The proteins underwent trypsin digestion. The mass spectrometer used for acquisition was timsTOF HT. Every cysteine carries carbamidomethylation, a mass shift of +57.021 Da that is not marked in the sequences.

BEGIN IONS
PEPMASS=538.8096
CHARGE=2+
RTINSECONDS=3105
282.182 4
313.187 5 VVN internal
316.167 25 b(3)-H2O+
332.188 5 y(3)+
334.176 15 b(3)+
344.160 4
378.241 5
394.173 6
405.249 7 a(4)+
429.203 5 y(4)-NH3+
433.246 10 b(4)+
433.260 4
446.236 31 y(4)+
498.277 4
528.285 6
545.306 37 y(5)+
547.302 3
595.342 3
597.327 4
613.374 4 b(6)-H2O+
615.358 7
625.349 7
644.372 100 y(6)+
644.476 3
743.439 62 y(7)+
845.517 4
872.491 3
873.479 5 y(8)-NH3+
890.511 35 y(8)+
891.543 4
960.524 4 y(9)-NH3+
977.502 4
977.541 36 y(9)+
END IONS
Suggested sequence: VSFVVVNGQK, 0.99
PTMs: none; Elemental formula: C49H81N13O14; Explained intensity: 84%; Bond coverage: 7 of 9; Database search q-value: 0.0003; Measured neutral mass: 1075.605 Da